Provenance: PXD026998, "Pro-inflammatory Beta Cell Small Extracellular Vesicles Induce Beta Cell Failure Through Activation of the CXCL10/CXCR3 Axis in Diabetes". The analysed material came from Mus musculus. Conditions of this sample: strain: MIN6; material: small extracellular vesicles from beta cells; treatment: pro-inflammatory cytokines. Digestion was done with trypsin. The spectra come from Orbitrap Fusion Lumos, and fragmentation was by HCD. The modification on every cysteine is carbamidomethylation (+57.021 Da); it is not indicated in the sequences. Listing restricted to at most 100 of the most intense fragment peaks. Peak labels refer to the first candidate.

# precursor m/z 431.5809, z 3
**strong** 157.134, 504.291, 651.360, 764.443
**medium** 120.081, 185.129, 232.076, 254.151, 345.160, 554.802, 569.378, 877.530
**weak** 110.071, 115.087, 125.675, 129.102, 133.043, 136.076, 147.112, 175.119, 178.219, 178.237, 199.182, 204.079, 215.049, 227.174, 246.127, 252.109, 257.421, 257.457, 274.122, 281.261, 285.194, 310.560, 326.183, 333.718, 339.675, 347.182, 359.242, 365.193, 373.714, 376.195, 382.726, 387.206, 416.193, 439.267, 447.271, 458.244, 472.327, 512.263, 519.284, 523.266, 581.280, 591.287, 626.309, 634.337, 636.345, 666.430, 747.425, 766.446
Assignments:
ion	m/z
y1+	147.112
y4+	447.271
y5+	504.291
y6+	651.360
y6++	326.183
y7+	764.443
y7++	382.726
y8+	877.530
y8++	439.267
y9++	519.284
y10++	554.802
b2+	185.129
b4+	416.193
y1-H2O+	129.102
y6-NH3+	634.337
y7-NH3+	747.425
a2+	157.134
int LL-CO	199.182
int AC-CO	204.079
int LL	227.174
int AC	232.076
int CL-CO	246.127
int CL	274.122
int IAC	345.160
int CLL	387.206
int IACL	458.244
imm(F)	120.081
imm(C(cam))	133.043
Proposed peptides:
1. AIACLLFGGSRK [90%]
Molecular formula: C57H97N17O15S | Precursor mass error: +10.7 ppm | Explained intensity: 74% | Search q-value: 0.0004 | Source protein: DNA replication licensing factor MCM5 (Mcm5, P49718) | Species: Mus musculus | Neutral mass: 1291.721 Da | Order not shown by the fragments: A1-I2, G9-R11